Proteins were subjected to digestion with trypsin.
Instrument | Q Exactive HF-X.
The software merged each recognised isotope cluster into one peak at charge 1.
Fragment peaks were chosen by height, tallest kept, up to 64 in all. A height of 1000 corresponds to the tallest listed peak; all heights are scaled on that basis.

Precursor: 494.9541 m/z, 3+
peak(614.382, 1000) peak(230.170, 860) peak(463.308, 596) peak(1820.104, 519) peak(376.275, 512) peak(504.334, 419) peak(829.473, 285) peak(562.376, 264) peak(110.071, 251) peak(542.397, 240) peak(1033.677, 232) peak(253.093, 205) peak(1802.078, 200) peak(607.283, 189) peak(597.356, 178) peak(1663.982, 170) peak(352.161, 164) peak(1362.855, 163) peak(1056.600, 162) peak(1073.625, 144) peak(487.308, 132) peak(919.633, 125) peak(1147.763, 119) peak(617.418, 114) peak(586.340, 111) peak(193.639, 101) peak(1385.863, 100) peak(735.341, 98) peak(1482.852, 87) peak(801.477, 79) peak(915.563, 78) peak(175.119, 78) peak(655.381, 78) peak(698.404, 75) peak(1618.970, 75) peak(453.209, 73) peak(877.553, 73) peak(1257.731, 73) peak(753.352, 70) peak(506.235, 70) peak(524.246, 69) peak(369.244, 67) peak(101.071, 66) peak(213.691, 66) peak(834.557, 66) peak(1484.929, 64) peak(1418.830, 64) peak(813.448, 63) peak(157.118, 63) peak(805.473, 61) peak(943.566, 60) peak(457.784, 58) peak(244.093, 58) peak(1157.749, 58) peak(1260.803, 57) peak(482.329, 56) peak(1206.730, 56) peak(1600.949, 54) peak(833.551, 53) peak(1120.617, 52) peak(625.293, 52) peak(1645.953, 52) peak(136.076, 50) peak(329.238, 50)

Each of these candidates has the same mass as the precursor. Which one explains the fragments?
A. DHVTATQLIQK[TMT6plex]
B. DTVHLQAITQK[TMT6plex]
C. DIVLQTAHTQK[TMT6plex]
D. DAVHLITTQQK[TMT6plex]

A, which is DHVTATQLIQK[TMT6plex]. The matched b and y ions number 9 for A, 3 for B, 2 for C and 2 for D.

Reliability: 0.99
Matched peaks: {"230.170": "whole tag", "376.275": "y1", "504.334": "y2", "110.071": "imm H", "253.093": "b2", "607.283": "b6-H2O", "352.161": "b3", "487.308": "y2-NH3", "617.418": "y3", "735.341": "b7-H2O", "1482.852": "parent", "453.209": "b4", "753.352": "b7", "506.235": "b5-H2O", "524.246": "b5", "101.071": "imm Q", "625.293": "b6"}